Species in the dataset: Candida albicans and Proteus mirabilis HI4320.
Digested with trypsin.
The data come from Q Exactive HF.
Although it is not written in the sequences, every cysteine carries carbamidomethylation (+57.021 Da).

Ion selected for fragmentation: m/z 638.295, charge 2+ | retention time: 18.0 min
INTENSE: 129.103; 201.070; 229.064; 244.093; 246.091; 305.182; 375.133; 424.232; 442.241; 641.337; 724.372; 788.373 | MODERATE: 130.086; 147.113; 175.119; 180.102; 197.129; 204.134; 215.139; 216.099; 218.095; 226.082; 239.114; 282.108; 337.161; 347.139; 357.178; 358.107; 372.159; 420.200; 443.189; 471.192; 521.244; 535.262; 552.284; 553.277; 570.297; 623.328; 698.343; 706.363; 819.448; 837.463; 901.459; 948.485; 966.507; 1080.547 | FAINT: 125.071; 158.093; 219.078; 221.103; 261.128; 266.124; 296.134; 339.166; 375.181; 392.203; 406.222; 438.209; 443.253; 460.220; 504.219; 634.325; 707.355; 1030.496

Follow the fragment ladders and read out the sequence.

Precursor at m/z 638.295 and 2+, hence neutral mass 1274.575 Da.

Start at 19.018 (water plus a proton) and follow the y series from the C-terminus:
y1 147.113: +128.095 = K
y2 204.134: +57.021 = G
y3 305.182: +101.048 = T
y4 442.241: +137.059 = H
y5 570.297: +128.056 = Q
y6 641.337: +71.040 = A
y7 788.373: +147.036 = M(+15.99)
y8 901.459: +113.086 = L/I
y9 1030.496: +129.037 = E
From the last y ion to the whole peptide (MH+): 245.09 = tentatively M + N, order unknown

In the b series, reading runs from the N-terminus and begins at a proton (1.007):
b2 246.091: +245.084 = tentatively M + N, order unknown
b3 375.133: +129.042 = E

Reading, N- to C-terminus: <245.084>ELM(ox)AQHTGK (unresolved stretches are given as masses). Read L as L or I.

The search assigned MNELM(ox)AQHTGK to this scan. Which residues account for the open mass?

245.084 Da is MN, whose residues add up to 245.083.
The whole peptide comes to 1274.575 Da, against 1274.575 measured.

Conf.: very strong, 99%
Identified fragments: 129.103 is y1-H2O; 130.086 is y1-NH3; 147.113 is y1; 204.134 is y2; 216.099 is internal NE-CO; 218.095 is a2; 219.078 is internal M(ox)A; 221.103 is internal HT-H2O; 226.082 is internal NE-H2O; 229.064 is b2-NH3; 239.114 is internal HT; 244.093 is internal NE; 246.091 is b2; 261.128 is internal LM(ox); 266.124 is internal QH; 296.134 is internal HTG; 305.182 is y3; 337.161 is internal AQH; 339.166 is internal NEL-H2O; 347.139 is a3; 357.178 is internal NEL; 358.107 is b3-NH3; 375.133 is b3; 424.232 is y4-H2O; 438.209 is internal AQHT; 442.241 is y4; 460.220 is internal LM(ox)AQ; 471.192 is b4-NH3; 552.284 is y5-H2O; 553.277 is y5-NH3; 570.297 is y5; 623.328 is y6-H2O; 641.337 is y6; 724.372 is y7-CH4SO; 788.373 is y7; 837.463 is y8-CH4SO; 901.459 is y8; 966.507 is y9-CH4SO; 1030.496 is y9; 1080.547 is y10-CH4SO